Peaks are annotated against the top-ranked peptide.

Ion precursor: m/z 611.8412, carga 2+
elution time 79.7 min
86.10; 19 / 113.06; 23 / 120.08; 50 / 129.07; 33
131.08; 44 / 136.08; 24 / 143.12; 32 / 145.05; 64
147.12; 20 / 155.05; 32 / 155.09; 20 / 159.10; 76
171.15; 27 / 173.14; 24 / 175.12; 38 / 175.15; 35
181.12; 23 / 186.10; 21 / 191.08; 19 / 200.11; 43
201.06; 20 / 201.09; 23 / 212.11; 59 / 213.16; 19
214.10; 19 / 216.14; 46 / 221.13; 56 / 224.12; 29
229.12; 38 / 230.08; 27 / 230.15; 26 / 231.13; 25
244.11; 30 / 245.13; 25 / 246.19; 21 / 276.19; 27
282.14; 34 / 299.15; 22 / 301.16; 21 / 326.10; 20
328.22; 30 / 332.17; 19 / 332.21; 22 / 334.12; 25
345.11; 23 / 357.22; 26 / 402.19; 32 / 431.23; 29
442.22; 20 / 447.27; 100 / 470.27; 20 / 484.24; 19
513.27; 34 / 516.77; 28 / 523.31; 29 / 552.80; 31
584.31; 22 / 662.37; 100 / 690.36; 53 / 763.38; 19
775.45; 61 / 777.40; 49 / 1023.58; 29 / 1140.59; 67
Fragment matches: 662.37 -> y(6), 775.45 -> y(7), 120.08 -> imm(F), 200.11 -> b(3), 175.12 -> y(1), 129.07 -> b(2), 1023.58 -> y(9), 301.16 -> b(4), 86.10 -> imm(L/I)
Proposed sequence: AGATFISPFVGR, almost certain
PTMs: none | Calculated monoisotopic mass: 1221.6506 Da | Error: +14.1 ppm | Intensity explained: 18% | Bond coverage: 6 of 11 | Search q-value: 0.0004 | Neutral mass: 1221.668 Da | Order not fixed by the main ion series: A1-G2, S7-G11

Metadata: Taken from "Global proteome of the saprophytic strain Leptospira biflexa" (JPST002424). Sample details: organism: Leptospira biflexa; strain: serovar Patoc strain Patoc 1 (Paris); fraction: gel section 9. Proteolysis: trypsin. The mass spectrometer was Q Exactive.